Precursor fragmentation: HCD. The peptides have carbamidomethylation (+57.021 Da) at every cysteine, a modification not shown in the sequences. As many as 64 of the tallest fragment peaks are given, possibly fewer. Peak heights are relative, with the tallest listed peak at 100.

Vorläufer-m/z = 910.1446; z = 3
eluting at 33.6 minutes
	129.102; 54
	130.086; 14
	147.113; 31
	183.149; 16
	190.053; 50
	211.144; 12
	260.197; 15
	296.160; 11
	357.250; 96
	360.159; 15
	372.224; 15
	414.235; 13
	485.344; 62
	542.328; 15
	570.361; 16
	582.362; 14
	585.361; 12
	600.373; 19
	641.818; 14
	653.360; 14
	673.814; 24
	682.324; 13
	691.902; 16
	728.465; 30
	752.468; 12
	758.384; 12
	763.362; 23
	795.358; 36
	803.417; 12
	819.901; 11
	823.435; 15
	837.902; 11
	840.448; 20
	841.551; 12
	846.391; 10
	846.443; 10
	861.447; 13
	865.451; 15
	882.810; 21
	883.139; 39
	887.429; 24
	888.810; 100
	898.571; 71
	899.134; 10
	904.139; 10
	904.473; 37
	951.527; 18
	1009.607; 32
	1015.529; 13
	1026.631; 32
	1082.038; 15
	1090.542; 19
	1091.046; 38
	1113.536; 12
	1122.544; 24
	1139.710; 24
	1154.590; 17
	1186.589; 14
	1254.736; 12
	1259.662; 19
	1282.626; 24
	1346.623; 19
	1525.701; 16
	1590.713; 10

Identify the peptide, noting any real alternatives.
(ac)-M(ox)LGLREEKSEDQDLQGLKDKPLK, 0.99

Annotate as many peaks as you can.
888.810 → precursor-CH4SO+++
357.250 → y3
898.571 → y8
485.344 → y4
129.102 → y1-H2O
190.053 → b1
904.473 → precursor-NH3+++
795.358 → b13++
1026.631 → y9
1009.607 → y9-NH3
147.113 → y1
728.465 → y6
887.429 → b7
673.814 → b11++
1122.544 → b19++
1139.710 → y10
1282.626 → b11-CH4SO
600.373 → y5
1346.623 → b11
951.527 → b8-CH4SO
183.149 → PL-CO internal
570.361 → y10++
691.902 → y12++
260.197 → y2
360.159 → b3
372.224 → KDK internal
823.435 → b7-CH4SO
130.086 → y1-NH3
1186.589 → b20++
582.362 → y5-H2O
1015.529 → b8
414.235 → GLKD internal
211.144 → PL internal
841.551 → y7
1254.736 → y11
1113.536 → b19-H2O++
758.384 → b6
296.160 → b3-CH4SO
904.139 → precursor-H2O+++